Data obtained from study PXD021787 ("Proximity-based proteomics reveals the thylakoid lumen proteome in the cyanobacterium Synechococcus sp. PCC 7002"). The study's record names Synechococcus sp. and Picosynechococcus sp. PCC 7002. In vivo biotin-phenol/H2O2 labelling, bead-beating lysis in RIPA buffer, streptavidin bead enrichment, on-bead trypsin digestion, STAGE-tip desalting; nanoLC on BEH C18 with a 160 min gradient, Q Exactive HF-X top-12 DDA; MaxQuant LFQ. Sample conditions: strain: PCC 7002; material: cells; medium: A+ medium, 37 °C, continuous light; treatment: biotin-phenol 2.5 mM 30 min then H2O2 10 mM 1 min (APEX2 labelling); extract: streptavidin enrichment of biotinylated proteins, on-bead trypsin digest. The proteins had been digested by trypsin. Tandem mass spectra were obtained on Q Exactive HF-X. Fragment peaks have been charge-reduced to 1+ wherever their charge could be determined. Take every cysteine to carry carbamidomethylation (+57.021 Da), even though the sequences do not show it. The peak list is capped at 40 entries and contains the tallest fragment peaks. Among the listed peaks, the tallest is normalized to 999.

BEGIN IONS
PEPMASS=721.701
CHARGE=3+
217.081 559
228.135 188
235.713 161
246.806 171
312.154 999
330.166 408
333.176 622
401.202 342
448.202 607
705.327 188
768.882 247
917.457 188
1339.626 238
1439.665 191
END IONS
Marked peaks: y3+ = 333.176; y4+ = 448.202; y6+ = 705.327; y11+ = 1339.626; y16++ = 917.457; b2+ = 217.081; b3+ = 330.166; b4+ = 401.202; b3-H2O+ = 312.154; internal LN = 228.135
Sequence: DTIALNPVYDKLDEKN[Deamidated]GEK, probability 85%
Molecular formula: C94H151N23O35; Theoretical neutral mass: 2162.0743 Da; Intensity explained: 85%; Bonds covered: 7 of 18; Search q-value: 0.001; Protein match: Carboxyl-terminal-processing protease (ctpA, P42784); Protein positions: 197-215; Neutral mass: 2162.081 Da